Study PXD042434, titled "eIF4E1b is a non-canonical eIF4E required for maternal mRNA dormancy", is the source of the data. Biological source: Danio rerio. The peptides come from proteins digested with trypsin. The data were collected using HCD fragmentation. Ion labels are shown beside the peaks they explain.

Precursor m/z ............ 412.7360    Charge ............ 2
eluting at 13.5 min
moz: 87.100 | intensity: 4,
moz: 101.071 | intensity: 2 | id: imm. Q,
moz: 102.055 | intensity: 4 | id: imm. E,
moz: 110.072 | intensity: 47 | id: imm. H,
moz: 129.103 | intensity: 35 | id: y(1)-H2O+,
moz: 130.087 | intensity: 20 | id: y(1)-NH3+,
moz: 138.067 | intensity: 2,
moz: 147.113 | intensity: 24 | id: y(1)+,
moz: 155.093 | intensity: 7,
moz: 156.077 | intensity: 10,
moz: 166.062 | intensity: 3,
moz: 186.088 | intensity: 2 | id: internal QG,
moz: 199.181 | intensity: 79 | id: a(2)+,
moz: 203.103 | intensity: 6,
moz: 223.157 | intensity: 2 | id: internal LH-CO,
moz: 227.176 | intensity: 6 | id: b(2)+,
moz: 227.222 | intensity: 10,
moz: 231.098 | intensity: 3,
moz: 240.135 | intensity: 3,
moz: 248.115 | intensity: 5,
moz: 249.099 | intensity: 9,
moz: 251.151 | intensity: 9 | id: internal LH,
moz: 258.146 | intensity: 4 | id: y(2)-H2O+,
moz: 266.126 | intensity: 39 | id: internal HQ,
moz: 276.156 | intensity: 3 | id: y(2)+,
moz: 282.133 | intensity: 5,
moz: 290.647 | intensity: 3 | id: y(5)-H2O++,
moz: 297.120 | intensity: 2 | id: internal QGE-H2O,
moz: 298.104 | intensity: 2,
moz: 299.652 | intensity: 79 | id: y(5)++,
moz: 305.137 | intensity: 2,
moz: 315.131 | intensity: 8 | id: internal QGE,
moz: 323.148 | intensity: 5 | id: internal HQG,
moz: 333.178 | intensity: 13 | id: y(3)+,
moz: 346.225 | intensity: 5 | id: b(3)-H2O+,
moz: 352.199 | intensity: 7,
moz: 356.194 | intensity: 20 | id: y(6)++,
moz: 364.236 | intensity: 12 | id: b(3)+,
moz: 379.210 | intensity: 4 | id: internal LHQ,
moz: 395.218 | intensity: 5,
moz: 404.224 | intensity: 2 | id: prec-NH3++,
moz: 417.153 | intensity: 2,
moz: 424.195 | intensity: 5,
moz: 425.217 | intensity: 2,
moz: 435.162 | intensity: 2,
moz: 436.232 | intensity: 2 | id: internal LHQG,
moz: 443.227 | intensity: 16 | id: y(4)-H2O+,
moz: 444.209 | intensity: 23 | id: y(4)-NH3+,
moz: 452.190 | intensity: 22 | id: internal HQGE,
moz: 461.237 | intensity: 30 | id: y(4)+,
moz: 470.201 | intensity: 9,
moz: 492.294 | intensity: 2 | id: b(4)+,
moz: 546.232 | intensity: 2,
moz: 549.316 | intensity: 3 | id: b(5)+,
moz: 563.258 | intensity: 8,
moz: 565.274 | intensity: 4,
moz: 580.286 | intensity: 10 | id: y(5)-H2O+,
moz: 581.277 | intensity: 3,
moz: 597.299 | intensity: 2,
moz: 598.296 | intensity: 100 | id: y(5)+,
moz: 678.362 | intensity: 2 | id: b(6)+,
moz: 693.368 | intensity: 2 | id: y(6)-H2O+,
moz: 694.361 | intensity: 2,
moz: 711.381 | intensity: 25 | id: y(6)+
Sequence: ILHQGEK
How sure: low
Could also be: ILHQEGK, very low
Two adjacent residues could be the other way round.